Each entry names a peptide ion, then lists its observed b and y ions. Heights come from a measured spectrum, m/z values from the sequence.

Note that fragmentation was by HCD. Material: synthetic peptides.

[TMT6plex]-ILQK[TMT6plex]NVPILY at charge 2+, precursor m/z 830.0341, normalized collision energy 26
295.165[3] (y(2))
343.254[6] (b(1))
456.338[4] (b(2))
505.302[18] (y(4))
528.352[7] (b(5)²⁺)
577.887[74] (b(6)²⁺)
584.397[3] (b(3))
604.370[1] (y(5))
626.413[5] (b(7)²⁺)
682.955[75] (b(8)²⁺)
739.497[100] (b(9)²⁺)
941.655[2] (b(4))
1055.698[4] (b(5))
1075.671[2] (y(7))
1154.766[20] (b(6))
1203.730[2] (y(8))
1316.814[5] (y(9))

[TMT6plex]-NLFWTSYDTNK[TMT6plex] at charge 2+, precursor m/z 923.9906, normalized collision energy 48
344.213[100] (b(1))
376.276[10] (y(1))
457.297[32] (b(2))
490.319[4] (y(2))
591.366[4] (y(3))
604.366[13] (b(3))
706.393[1] (y(4))
790.445[2] (b(4))

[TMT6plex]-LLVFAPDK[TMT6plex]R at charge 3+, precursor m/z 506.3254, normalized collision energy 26
175.119[2] (y(1))
266.692[100] (y(2)²⁺)
343.254[3] (b(1))
372.732[2] (y(4)²⁺)
456.338[2] (b(2))
481.785[1] (y(6)²⁺)
531.319[1] (y(7)²⁺)
555.407[6] (b(3))
587.861[4] (y(8)²⁺)
671.929[3] (b(8)²⁺)
702.475[6] (b(4))
773.512[7] (b(5))
985.592[33] (b(7))

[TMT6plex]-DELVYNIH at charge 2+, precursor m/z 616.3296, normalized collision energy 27
156.077[100] (y(1))
269.161[18] (y(2))
345.197[2] (b(1))
383.204[6] (y(3))
474.240[2] (b(2))
546.267[6] (y(4))
587.324[9] (b(3))
686.392[31] (b(4))
849.456[19] (b(5))
963.498[51] (b(6))
1076.583[52] (b(7))

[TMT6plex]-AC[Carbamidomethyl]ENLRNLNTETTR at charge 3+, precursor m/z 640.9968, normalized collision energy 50
175.119[100] (y(1))
276.167[18] (y(2))
301.207[53] (b(1))
377.214[28] (y(3))
461.238[64] (b(2))
487.258[14] (b(6)²⁺)
506.257[10] (y(4))
544.279[20] (b(7)²⁺)
590.281[60] (b(3))
600.821[5] (b(8)²⁺)
607.305[18] (y(5))
609.333[3] (y(10)²⁺)
657.843[12] (b(9)²⁺)
666.355[1] (y(11)²⁺)
704.323[81] (b(4))
721.348[17] (y(6))
817.408[22] (b(5))
834.432[21] (y(7))
948.474[13] (y(8))
973.509[1] (b(6))
1087.552[8] (b(7))
1200.636[2] (b(8))
1314.679[1] (b(9))

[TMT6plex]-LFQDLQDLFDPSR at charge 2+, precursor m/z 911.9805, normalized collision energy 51
175.119[91] (y(1))
262.151[10] (y(2))
343.254[46] (b(1))
359.204[100] (y(3))
490.323[19] (b(2))
618.381[8] (b(3))
733.408[37] (b(4))
846.492[3] (b(5))
1089.578[1] (b(7))

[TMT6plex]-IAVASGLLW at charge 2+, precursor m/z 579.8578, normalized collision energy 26
205.097[25] (y(1))
318.181[17] (y(2))
414.291[1] (b(2))
513.360[4] (b(3))
584.397[6] (b(4))
671.429[3] (b(5))
728.450[59] (b(6))
841.534[100] (b(7))
954.619[51] (b(8))

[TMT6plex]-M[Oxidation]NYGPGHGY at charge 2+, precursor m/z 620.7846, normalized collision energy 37
182.081[8] (y(1))
239.103[8] (y(2))
376.162[64] (y(3))
377.206[9] (b(1))
433.183[6] (y(4))
491.249[31] (b(2))
501.737[18] (b(7)²⁺)
530.236[33] (y(5))
587.257[17] (y(6))
654.312[27] (b(3))
711.333[90] (b(4))
750.321[6] (y(7))
808.386[7] (b(5))
864.363[3] (y(8))
865.408[100] (b(6))

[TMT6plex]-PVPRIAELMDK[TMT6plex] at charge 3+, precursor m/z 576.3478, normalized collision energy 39
311.675[3] (y(3)²⁺)
340.226[25] (b(4)²⁺)
376.276[100] (y(1))
396.768[3] (b(5)²⁺)
426.291[43] (b(2))
432.287[4] (b(6)²⁺)
491.303[38] (y(2))
496.808[31] (b(7)²⁺)
553.350[13] (b(8)²⁺)
618.870[8] (b(9)²⁺)
622.343[38] (y(3))
651.376[17] (y(9)²⁺)
676.384[55] (b(10)²⁺)
700.910[3] (y(10)²⁺)
735.427[25] (y(4))
864.470[8] (y(5))
935.507[9] (y(6))
992.609[4] (b(7))
1048.591[5] (y(7))
1351.760[3] (b(10))

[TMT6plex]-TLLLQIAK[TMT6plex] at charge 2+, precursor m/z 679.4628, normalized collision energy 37
331.218[59] (b(1))
376.276[52] (y(1))
444.302[81] (b(2))
447.313[74] (y(2))
557.386[100] (b(3))
560.397[54] (y(3))
688.456[62] (y(4))
798.529[74] (b(5))
801.540[68] (y(5))
911.613[35] (b(6))
914.624[39] (y(6))
982.650[19] (b(7))
1027.708[27] (y(7))

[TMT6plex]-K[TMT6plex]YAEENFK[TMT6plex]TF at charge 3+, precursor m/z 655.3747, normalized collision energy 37
166.086[13] (y(1))
294.218[28] (b(1)²⁺)
375.749[34] (b(2)²⁺)
411.268[42] (b(3)²⁺)
475.789[89] (b(4)²⁺)
540.310[72] (b(5)²⁺)
572.298[11] (y(7)²⁺)
587.428[35] (b(1))
597.332[100] (b(6)²⁺)
624.392[73] (y(3))
670.866[44] (b(7)²⁺)
771.460[58] (y(4))
885.503[42] (y(5))
950.571[33] (b(4))
1014.546[45] (y(6))
1079.614[31] (b(5))
1143.588[27] (y(7))
1193.657[43] (b(6))
1214.625[25] (y(8))
1340.725[29] (b(7))
1377.689[25] (y(9))

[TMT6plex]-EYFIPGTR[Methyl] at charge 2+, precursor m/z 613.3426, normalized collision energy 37
189.135[76] (y(1))
290.182[3] (y(2))
347.204[3] (y(3))
359.213[58] (b(1))
444.257[45] (y(4))
522.276[45] (b(2))
557.341[11] (y(5))
669.345[100] (b(3))
704.409[15] (y(6))
782.429[57] (b(4))
867.472[27] (y(7))
936.503[5] (b(6))
1037.551[3] (b(7))